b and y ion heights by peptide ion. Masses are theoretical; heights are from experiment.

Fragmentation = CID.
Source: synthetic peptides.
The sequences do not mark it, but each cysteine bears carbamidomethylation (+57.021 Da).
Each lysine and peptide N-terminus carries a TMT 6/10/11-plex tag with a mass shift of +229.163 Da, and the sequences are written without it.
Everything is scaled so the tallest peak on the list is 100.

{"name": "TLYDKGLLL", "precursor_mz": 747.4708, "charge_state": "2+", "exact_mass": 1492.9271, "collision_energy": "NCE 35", "mz": [331.218,415.292,444.302,540.329,568.839,607.365,625.381,681.924,722.392,772.549,887.576,1050.640,1136.672,1163.724,1249.756], "I": [6,1,8,11,20,7,95,100,67,57,9,14,1,11,1], "assignment": ["b1+","y4+","b2+","b5++","b6++","b3+","b7++","b8++","b4+","y5+","y6+","y7+","b6+","y8+","b7+"]}

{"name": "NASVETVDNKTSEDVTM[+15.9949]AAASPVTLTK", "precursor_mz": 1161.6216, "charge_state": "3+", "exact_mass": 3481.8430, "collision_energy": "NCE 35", "mz": [376.276,477.323,601.351,691.455,730.393,758.922,887.576,917.483,930.509,974.608,1024.531,1045.646,1075.055,1116.683,1184.091,1187.720,1219.664,1255.128,1277.178,1298.644,1334.755,1377.236,1396.705,1435.803,1447.229,1503.771,1534.871,1554.295,1570.326,1617.885], "I": [6,11,6,11,11,6,61,11,6,100,22,72,11,33,22,50,56,39,11,56,6,6,11,11,6,11,22,11,6,6], "assignment": ["y1+","y2+","b4+","y4+","b5+","b10++","y6+","b13++","b7+","y7+","b15++","y8+","b16++","y9+","b18++","y10+","y19++","b20++","y20++","b21++","y11+","y22++","b23++","y12+","b24++","b25++","y13+","b26++","y26++","b11+"]}

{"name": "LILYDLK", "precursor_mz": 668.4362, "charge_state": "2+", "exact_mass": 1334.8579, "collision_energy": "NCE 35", "mz": [343.254,376.276,456.338,489.360,497.313,569.422,604.387,732.486,767.450,847.513,880.534,960.597,993.618], "I": [40,22,45,100,1,39,25,14,43,86,48,13,42], "assignment": ["b1+","y1+","b2+","y2+","y6++","b3+","y3+","b4+","y4+","b5+","y5+","b6+","y6+"]}